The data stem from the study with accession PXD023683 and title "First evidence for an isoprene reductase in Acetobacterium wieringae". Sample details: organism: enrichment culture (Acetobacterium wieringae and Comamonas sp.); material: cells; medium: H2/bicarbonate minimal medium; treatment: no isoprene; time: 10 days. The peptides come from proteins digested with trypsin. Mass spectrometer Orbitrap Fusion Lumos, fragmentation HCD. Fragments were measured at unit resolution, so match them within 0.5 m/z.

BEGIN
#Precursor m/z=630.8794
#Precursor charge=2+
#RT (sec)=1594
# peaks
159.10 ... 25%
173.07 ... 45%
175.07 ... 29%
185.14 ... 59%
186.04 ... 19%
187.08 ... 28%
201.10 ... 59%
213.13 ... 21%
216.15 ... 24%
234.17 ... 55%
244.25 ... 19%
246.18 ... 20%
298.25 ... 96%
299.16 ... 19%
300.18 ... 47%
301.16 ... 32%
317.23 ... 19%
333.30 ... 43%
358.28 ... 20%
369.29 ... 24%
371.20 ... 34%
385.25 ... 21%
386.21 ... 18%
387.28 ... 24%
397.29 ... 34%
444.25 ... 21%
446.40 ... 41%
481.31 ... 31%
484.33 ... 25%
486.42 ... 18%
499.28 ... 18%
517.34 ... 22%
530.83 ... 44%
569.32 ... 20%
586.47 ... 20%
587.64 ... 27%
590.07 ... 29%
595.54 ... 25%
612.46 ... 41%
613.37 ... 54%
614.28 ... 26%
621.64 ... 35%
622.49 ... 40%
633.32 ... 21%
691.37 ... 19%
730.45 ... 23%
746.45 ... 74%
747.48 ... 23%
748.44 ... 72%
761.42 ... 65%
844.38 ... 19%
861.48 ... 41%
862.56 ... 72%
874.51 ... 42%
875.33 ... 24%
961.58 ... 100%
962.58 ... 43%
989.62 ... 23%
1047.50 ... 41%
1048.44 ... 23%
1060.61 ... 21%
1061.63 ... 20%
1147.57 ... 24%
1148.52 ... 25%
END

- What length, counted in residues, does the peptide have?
  The peptide is 12 residues long.

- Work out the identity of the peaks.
  y1 175.07
y7 761.42
y8 874.51
y9 961.58
y9^2+ 481.31
y11 1147.57
b2 213.13
b3 300.18
b6-H2O 569.32
a2 185.14
y3-H2O or b4-H2O 369.29
y3 or b4 387.28
prec-H2O^2+ 621.64
y8 iso1 875.33
y9 iso1 962.58

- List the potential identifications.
  IVSSLSSSLLVR
Conf.: secure, 99%
Next best: none in contention

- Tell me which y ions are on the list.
  y1, y7, y8, y9 and y11.